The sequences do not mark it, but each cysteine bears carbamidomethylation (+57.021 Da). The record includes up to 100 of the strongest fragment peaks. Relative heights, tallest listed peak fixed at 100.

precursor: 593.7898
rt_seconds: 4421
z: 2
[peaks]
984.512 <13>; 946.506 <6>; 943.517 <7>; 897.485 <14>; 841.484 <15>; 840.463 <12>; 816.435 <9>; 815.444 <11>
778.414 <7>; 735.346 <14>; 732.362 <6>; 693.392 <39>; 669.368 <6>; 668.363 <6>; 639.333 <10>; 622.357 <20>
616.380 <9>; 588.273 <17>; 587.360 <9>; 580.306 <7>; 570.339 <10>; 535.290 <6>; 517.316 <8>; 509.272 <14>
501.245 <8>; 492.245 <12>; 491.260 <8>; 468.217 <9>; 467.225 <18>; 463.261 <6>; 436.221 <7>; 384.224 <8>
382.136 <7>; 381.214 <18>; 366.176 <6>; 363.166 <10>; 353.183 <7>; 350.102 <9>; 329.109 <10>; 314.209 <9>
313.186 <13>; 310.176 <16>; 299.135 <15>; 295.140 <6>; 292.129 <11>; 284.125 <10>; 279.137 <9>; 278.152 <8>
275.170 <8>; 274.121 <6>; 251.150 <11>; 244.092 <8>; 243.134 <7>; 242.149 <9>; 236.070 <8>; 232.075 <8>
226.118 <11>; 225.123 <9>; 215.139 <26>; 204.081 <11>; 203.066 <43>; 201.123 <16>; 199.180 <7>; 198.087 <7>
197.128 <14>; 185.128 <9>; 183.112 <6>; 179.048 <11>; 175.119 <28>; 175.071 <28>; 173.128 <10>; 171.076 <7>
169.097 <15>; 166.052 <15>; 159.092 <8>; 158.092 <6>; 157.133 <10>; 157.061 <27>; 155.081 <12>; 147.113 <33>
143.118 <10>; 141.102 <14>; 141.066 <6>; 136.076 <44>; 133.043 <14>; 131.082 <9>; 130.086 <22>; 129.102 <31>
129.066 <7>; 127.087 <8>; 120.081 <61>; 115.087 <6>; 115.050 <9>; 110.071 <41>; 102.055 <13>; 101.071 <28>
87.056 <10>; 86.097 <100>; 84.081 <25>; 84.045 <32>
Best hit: SDSGFAIQAYK
Estimated confidence: 0.99
PTMs: none
Elemental formula: C53H79N13O18
Calculated monoisotopic mass: 1185.5666 Da
Neutral mass: 1185.565 Da
Peak assignments: {"84.045": "Imm-Q-NH3", "84.081": "Imm-K-NH3", "86.097": "Imm-L/I", "101.071": "Imm-Q", "120.081": "Imm-F", "129.102": "y1-H2O", "130.086": "y1-NH3", "136.076": "Imm-Y", "147.113": "y1", "175.071": "a2", "203.066": "b2", "274.121": "int(SGF-H2O)", "292.129": "int(SGF)", "310.176": "y2", "313.186": "int(AIQ)", "329.109": "b4-H2O", "363.166": "int(QAY)", "381.214": "y3", "384.224": "int(AIQA)", "491.260": "y4-H2O", "492.245": "y4-NH3", "509.272": "y4", "622.357": "y5", "693.392": "y6", "840.463": "y7", "897.485": "y8", "984.512": "y9"}

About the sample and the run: Species sampled: Mus musculus. Sample conditions: genotype: wild type. Peptides were produced with trypsin as the protease. Mass spectrometer Q Exactive Plus, fragmentation HCD.